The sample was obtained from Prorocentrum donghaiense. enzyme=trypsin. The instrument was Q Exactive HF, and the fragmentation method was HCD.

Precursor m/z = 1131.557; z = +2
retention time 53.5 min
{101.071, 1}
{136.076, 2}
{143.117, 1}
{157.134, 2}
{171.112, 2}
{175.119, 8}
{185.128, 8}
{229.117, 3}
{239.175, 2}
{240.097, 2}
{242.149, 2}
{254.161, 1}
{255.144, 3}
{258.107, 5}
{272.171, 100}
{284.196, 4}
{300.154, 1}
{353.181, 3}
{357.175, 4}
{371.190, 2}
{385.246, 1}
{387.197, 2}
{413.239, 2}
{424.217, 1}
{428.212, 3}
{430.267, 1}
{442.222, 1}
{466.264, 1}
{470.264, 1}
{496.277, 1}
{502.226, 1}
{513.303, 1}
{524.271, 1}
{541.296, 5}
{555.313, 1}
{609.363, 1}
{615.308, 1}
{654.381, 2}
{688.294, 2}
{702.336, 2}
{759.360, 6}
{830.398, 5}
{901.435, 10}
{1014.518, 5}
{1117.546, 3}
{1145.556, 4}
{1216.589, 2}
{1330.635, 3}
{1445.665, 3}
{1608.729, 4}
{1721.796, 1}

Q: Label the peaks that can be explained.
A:
* 101.07 = immonium Q
* 136.08 = immonium Y
* 143.12 = internal AV-CO
* 157.13 = a(2)
* 171.11 = internal AV
* 175.12 = y(1)
* 185.13 = b(2)
* 229.12 = internal VE
* 240.10 = internal EQ-H2O
* 242.15 = internal QL
* 254.16 = y(2)-H2O
* 255.14 = y(2)-NH3
* 258.11 = internal EQ
* 272.17 = y(2)
* 284.20 = b(3)
* 300.15 = internal AVE
* 353.18 = internal EQL-H2O
* 357.18 = internal VEQ
* 371.19 = internal EQL
* 385.25 = a(4)
* 387.20 = y(3)
* 413.24 = b(4)
* 428.21 = internal AVEQ
* 502.23 = y(4)
* 513.30 = a(5)
* 524.27 = b(5)-NH3
* 541.30 = b(5)
* 615.31 = y(5)
* 654.38 = b(6)
* 702.34 = y(6)
* 759.36 = y(7)
* 830.40 = y(8)
* 901.44 = y(9)
* 1014.52 = y(10)
* 1117.55 = b(10)
* 1145.56 = y(11)
* 1216.59 = y(12)
* 1330.64 = y(13)
* 1445.67 = y(14)
* 1608.73 = y(15)
* 1721.80 = y(16)

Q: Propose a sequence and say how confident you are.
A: IAVEQLYDNAMIAAGSLDDPR [very strong, 99%]